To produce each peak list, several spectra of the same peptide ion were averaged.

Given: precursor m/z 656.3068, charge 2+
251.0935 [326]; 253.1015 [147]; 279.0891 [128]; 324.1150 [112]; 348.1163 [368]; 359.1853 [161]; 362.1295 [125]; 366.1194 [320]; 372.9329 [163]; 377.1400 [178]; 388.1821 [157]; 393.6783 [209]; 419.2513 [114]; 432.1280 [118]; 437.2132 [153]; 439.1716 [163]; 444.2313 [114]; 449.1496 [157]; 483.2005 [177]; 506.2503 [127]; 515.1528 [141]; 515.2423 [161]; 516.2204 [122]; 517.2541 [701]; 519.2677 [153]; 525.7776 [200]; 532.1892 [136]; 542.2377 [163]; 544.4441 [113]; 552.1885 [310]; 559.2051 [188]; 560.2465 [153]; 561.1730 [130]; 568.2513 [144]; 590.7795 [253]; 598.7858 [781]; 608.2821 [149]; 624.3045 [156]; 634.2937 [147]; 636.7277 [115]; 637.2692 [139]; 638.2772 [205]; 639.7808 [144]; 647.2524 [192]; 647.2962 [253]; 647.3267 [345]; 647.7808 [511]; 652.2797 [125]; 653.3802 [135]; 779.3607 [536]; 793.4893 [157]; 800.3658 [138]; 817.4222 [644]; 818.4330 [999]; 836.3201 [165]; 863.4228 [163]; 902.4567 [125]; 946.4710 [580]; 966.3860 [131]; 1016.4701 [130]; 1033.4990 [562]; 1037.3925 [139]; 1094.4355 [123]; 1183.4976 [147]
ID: N[Deamidated]YSEGLQEDKK
Assignment confidence: 99%
Mods: deamidation on N1
Elemental formula: C55H86N14O23
Share of listed intensity explained: 42%
Protein match: Small ribosomal subunit protein uS3c (rps3, P06586)
Protein positions: 28-38
Protein's organism: Zea mays
Peak labels: 519.2677 [y(4)], 647.3267 [y(5) +Q], 817.4222 [y(7) +GL], 946.4710 [y(8) +E], 1033.4990 [y(9) +S], 517.2541 [y(9)++], 598.7858 [y(10)++ +Y], 279.0891 [b(2) +N[Deamidated]Y], 366.1194 [b(3) +S], 552.1885 [b(5) +EG], 1037.3925 [b(9)], 1016.4701 [y(9)-NH3], 348.1163 [b(3)-H2O], 647.2524 [b(6)-H2O], 647.2962 [prec-H2O++], 647.7808 [prec-NH3++]

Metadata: Derived from Zea mays. Precursor fragmentation: CID.